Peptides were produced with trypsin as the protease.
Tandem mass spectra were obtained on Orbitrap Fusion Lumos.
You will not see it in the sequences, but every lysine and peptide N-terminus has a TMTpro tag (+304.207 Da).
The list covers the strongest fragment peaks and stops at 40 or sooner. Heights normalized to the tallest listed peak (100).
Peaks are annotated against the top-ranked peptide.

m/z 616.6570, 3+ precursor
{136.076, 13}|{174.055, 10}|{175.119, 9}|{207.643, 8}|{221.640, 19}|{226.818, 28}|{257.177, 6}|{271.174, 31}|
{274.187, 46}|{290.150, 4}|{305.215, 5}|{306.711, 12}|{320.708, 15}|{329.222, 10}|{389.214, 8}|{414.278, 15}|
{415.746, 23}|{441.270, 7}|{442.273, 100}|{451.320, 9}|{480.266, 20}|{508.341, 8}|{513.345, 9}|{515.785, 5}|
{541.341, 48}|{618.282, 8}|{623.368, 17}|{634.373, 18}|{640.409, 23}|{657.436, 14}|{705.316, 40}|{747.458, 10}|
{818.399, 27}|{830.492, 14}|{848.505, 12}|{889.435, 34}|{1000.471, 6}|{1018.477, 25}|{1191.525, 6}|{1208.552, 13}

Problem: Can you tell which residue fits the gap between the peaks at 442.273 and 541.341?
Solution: The two peaks differ by 99.068; this matches valine (V), residue mass 99.068.

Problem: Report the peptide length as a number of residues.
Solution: It contains 13 residues.

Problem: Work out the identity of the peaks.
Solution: y1 +R = 175.119, y2 +V = 274.187, y3 +D = 389.214, y5 +ND = 618.282, y6 +S = 705.316, y7 +L = 818.399, y8 +A = 889.435, y9 +E = 1018.477, y10 +W(kyn) = 1208.552, b1 +H = 442.273, b1 2+ = 221.640, b2 +V = 541.341, b2 2+ = 271.174, b3 +V = 640.409, b3 2+ = 320.708, b4 2+ +W(kyn) = 415.746, b5 2+ +E = 480.266, b6 2+ +A = 515.785, y9-H2O = 1000.471, y10-NH3 = 1191.525, a1 = 414.278, a2 = 513.345, int. VW(kyn) = 290.150, intact tag = 305.215

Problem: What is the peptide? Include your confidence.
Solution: HVVW(kyn)EALSNDDVR
Estimated confidence: 90%

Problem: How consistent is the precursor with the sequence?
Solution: We calculate m/z 616.6572, so the error is -0.3 ppm.

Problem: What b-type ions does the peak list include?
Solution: b1, b2, b3, b4, b5 and b6.